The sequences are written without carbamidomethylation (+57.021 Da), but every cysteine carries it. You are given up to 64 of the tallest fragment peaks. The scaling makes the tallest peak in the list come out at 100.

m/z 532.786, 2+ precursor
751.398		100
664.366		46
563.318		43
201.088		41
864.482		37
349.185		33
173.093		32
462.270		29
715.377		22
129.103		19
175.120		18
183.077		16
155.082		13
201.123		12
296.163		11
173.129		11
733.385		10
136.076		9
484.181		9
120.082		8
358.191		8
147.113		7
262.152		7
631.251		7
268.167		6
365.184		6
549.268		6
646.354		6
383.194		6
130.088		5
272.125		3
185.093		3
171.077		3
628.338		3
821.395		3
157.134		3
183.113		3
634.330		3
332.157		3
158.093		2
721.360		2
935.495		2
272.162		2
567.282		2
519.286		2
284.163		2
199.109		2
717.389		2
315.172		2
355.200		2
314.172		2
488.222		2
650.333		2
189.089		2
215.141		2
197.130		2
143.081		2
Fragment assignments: 175.120: y1 +R, 262.152: y2 +S, 349.185: y3 +S, 462.270: y4 +I, 563.318: y5 +T, 664.366: y6 +T, 751.398: y7 +S, 864.482: y8 +L, 201.088: b2 +EA, 314.172: b3 +L, 158.093: y1-17, 332.157: y3-17, 646.354: y6-18, 733.385: y7-18, 183.077: b2-18, 296.163: b3-18, 383.194: b4-18, 173.093: a2, 171.077: int. ST-18, 173.129: int. LS-28, 183.113: int. LS-18, 189.089: int. ST, 197.130: int. TI-18, 201.123: int. LS, 215.141: int. TI, 272.162: int. ALS
Sequence: EALSTTISSR, high
PTMs: none
Molecular formula: C43H77N13O18
Monoisotopic mass: 1063.5510 Da
Bonds covered: 8 of 9
Order taken from the database: E1-A2

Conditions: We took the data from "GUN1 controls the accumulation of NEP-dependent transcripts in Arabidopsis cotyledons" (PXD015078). In terms of species, the sample is from Arabidopsis thaliana. The digest was prepared with trypsin. Spectra were acquired on Q Exactive.